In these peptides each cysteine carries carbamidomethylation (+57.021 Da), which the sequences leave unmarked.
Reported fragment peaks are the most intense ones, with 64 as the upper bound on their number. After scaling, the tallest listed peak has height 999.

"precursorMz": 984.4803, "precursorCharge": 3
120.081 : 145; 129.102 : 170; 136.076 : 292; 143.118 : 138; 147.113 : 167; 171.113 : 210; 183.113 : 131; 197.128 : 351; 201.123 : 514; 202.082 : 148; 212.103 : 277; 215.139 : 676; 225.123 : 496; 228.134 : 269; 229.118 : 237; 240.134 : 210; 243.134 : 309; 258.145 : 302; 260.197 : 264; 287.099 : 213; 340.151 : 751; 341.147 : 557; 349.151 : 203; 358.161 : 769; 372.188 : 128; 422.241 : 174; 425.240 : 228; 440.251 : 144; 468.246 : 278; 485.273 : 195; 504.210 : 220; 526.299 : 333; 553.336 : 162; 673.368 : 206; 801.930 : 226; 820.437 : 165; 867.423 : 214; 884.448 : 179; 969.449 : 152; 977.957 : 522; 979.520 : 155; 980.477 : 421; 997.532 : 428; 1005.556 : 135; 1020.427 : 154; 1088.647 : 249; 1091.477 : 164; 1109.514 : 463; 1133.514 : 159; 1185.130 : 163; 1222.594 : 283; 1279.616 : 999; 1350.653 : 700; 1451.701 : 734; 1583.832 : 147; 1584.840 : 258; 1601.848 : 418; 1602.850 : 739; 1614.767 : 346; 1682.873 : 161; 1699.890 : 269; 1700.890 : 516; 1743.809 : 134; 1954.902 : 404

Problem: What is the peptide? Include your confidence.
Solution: LGSLNLDGNLPNEYTAGLECFFHELK [99%]

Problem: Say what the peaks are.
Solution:
147.113 y1
260.197 y2
526.299 y4
673.368 y5
820.437 y6
1109.514 y8
1222.594 y9
1279.616 y10
1350.653 y11
1451.701 y12
1614.767 y13
1743.809 y14
1954.902 y16
977.957 y16++
171.113 b2
258.145 b3
485.273 b5
884.448 b9
997.532 b10
129.102 y1-H2O
969.449 y16-NH3++
240.134 b3-H2O
468.246 b5-NH3
867.423 b9-NH3
979.520 b10-H2O
143.118 a2
183.113 int. SL-H2O
201.123 int. SL
212.103 int. PN
215.139 int. LE-CO
225.123 int. LE-H2O
228.134 int. LN
229.118 int. LD
243.134 int. LE
287.099 int. DGN
341.147 int. PNE
372.188 int. GSLN
504.210 int. PNEY
120.081 imm(F)
136.076 imm(Y)

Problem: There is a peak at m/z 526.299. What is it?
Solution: m/z 526.299 is due to y4, that is, the last 4 residues (HELK), charge 1+.

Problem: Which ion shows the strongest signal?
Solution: The annotation at m/z 1279.616 is y10, which stands for the last 10 residues (GLECFFHELK), charge 1+.

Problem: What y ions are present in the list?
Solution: y1, y2, y4, y5, y6, y8, y9, y10, y11, y12, y13, y14 and y16.